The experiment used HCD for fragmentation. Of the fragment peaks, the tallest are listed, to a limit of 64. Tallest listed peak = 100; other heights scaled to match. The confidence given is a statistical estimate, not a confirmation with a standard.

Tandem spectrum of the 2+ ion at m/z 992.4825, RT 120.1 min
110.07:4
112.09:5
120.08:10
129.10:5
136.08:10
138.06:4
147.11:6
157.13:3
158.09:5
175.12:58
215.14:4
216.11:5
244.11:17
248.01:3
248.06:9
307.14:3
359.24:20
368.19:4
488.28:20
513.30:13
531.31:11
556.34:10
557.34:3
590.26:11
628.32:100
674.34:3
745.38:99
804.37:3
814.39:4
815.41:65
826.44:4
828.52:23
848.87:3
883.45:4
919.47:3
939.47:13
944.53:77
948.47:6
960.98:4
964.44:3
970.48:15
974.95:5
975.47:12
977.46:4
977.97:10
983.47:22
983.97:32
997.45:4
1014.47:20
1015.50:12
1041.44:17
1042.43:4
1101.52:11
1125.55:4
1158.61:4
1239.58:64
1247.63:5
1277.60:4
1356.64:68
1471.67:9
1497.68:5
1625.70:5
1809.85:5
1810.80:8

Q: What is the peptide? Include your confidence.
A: GWLRDPSASPGDAGEQ(+0.98)AIR (0.99)

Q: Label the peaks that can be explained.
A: 112.09 imm. R-NH3 | 158.09 y1-NH3 | 175.12 y1 | 216.11 a2 | 244.11 b2 | 359.24 y3 | 488.28 y4 | 513.30 b4 | 628.32 b5 | 674.34 y6 | 745.38 y7 | 804.37 b16-H2O++ | 814.39 y16++ | 848.87 b17++ | 883.45 b8 | 970.48 b9 | 983.47 parent-H2O++ | 983.97 parent-NH3++ | 997.45 y10-NH3 | 1014.47 y10 | 1101.52 y11 | 1239.58 b12 | 1356.64 y14 | 1471.67 y15 | 1625.70 b16 | 1809.85 b18

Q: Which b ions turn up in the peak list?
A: b2, b4, b5, b8, b9, b12, b16, b17 and b18.